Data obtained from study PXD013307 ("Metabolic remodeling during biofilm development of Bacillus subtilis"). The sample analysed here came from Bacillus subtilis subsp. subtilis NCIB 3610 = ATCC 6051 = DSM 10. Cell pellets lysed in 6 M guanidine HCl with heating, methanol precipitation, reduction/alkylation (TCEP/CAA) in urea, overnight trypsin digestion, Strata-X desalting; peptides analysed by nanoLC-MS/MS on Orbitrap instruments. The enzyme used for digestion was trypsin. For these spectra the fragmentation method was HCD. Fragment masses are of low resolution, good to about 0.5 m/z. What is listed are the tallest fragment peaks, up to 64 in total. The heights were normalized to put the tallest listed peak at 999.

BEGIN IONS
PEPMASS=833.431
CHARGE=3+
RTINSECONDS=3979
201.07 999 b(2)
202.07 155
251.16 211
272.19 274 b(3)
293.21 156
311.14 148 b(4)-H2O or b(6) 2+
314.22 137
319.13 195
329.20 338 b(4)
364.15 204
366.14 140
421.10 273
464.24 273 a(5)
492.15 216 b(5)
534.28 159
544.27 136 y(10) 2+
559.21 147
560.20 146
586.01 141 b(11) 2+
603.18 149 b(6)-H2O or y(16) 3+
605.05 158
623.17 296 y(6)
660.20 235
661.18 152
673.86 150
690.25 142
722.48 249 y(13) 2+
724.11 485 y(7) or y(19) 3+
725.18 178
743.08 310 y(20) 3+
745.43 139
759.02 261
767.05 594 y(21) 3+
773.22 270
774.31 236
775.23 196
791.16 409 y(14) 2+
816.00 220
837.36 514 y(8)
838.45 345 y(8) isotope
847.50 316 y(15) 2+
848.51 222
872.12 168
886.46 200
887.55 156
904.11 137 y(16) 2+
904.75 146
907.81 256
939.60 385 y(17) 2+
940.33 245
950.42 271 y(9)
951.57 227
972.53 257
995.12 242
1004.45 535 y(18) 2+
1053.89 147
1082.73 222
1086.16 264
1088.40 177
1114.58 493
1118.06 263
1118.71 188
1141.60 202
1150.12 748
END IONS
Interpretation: SLAGYEAILHDIQHLLTGNM[Oxidation]SAK, probability 99%
Mods: oxidation on M20
Formula: C109H176N30O35S
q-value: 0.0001
Source protein: L-Ala-D/L-Glu epimerase (ykfB, O34508)
Protein positions: 78-100
Measured neutral mass: 2497.271 Da
Order not shown by the fragments: S1-L2, I12-Q13, L16-T17, G18-K23